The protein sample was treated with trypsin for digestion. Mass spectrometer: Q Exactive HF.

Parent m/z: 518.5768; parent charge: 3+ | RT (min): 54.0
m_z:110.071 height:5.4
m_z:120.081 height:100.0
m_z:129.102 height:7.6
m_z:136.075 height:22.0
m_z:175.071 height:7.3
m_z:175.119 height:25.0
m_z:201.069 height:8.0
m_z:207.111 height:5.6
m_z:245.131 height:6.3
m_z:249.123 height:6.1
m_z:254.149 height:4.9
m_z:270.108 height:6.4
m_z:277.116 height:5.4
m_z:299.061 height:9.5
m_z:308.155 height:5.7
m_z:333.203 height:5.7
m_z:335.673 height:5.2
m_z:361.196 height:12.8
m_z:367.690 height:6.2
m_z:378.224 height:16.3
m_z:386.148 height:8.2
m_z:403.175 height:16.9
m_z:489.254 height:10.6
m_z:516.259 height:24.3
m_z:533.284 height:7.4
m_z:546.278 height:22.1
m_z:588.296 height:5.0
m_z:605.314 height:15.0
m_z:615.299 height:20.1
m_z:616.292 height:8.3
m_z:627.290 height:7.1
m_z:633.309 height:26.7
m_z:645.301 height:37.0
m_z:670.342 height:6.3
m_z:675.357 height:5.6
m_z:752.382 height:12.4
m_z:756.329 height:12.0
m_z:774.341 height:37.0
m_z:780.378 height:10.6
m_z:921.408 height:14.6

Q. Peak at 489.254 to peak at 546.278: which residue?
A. A gap of 57.024 fits glycine (G), residue mass 57.021.

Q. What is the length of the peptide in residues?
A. It contains 12 residues.

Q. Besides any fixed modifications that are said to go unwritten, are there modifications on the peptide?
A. Yes, it has N-ethylmaleimide on C11.

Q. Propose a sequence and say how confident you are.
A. RGFQGSFEELC[Nethylmaleimide]R
Estimated confidence: very high, 99%

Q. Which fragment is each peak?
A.
* 175.119 = y1
* 403.175 = y2
* 516.259 = y3
* 645.301 = y4
* 774.341 = y5
* 921.408 = y6
* 361.196 = b3
* 489.254 = b4
* 245.131 = b4(2+)
* 546.278 = b5
* 633.309 = b6
* 780.378 = b7
* 386.148 = y2-17
* 627.290 = y4-18
* 756.329 = y5-18
* 615.299 = b6-18
* 308.155 = b6-18(2+)
* 333.203 = a3
* 605.314 = a6
* 752.382 = a7
* 249.123 = FE-28 internal
* 277.116 = FE internal
* 120.081 = immonium F

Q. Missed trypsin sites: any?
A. Missed after R1; count 1.

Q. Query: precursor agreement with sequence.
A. Error in ppm: -0.4 (calculated m/z 518.5770).

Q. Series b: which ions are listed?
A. b3, b4, b5, b6 and b7.

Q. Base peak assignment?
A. What appears at m/z 120.081 is immonium F, namely the immonium ion of phenylalanine.